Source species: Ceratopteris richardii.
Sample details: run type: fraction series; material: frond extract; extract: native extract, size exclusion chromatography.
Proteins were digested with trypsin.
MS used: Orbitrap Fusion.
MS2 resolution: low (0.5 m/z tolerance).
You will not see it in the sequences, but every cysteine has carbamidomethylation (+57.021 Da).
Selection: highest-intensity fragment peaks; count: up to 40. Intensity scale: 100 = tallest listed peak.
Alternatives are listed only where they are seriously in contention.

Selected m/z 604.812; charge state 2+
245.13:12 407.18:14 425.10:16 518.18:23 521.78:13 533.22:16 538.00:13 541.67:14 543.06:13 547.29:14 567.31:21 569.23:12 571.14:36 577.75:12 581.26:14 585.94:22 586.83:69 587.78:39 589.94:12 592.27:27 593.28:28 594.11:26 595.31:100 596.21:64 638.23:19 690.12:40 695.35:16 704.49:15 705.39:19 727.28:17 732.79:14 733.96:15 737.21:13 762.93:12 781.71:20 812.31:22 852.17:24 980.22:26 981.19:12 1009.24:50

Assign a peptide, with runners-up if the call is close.
DLGADVTINYK
Conf.: confident

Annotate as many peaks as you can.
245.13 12 ?
407.18 14 ?
425.10 16 ?
518.18 23 ?
521.78 13 ?
533.22 16 ?
538.00 13 ?
541.67 14 ?
543.06 13 ?
547.29 14 y10 2+
567.31 21 ?
569.23 12 ?
571.14 36 b6
577.75 12 ?
581.26 14 ?
585.94 22 ?
586.83 69 ?
587.78 39 ?
589.94 12 ?
592.27 27 ?
593.28 28 ?
594.11 26 ?
595.31 100 parent-H2O 2+
596.21 64 ?
638.23 19 y5
690.12 40 ?
695.35 16 ?
704.49 15 ?
705.39 19 ?
727.28 17 ?
732.79 14 ?
733.96 15 ?
737.21 13 y6
762.93 12 ?
781.71 20 ?
812.31 22 ?
852.17 24 y7
980.22 26 y9
981.19 12 y9 M+1
1009.24 50 ?

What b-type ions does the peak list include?
b6.

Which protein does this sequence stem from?
Enoyl reductase (ER) domain-containing protein (KP509_11G084200, A0A8T2TWP8), residues 252 to 262.